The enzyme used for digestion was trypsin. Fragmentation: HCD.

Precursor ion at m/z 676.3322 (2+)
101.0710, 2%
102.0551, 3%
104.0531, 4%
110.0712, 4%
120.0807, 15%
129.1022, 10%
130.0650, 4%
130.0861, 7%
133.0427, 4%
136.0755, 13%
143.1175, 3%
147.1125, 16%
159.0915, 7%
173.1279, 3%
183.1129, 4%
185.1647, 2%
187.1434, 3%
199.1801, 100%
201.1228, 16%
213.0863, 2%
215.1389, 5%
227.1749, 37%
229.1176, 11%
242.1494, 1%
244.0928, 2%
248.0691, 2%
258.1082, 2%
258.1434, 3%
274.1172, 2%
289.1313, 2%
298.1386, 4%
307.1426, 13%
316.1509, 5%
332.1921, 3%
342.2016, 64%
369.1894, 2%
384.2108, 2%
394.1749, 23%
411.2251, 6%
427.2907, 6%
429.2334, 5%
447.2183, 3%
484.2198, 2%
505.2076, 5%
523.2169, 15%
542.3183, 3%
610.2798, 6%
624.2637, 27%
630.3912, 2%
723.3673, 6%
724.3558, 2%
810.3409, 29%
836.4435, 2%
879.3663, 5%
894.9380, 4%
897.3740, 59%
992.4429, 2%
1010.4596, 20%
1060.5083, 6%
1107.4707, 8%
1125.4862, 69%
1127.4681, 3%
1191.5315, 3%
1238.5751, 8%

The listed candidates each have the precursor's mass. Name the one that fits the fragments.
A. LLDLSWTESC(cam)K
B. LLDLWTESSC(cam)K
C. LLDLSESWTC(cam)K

Which one? A, LLDLSWTESC(cam)K. b and y ions matched: 13 for A, 9 for B and 10 for C.

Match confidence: 99%
Fragment assignments: 102.0551: immonium E; 129.1022: y1-H2O; 130.0861: y1-NH3; 133.0427: immonium C(cam); 147.1125: y1; 159.0915: immonium W; 173.1279: int LS-CO; 183.1129: int LS-H2O; 199.1801: a2; 201.1228: int LS; 227.1749: b2; 229.1176: int LD; 248.0691: int SC(cam); 274.1172: int SW; 289.1313: y2-H2O; 298.1386: int DLS-H2O; 307.1426: y2; 316.1509: int DLS; 342.2016: b3; 394.1749: y3; 429.2334: int LDLS; 505.2076: y4-H2O; 523.2169: y4; 542.3183: b5; 624.2637: y5; 810.3409: y6; 879.3663: y7-H2O; 897.3740: y7; 992.4429: y8-H2O; 1010.4596: y8; 1107.4707: y9-H2O; 1125.4862: y9; 1238.5751: y10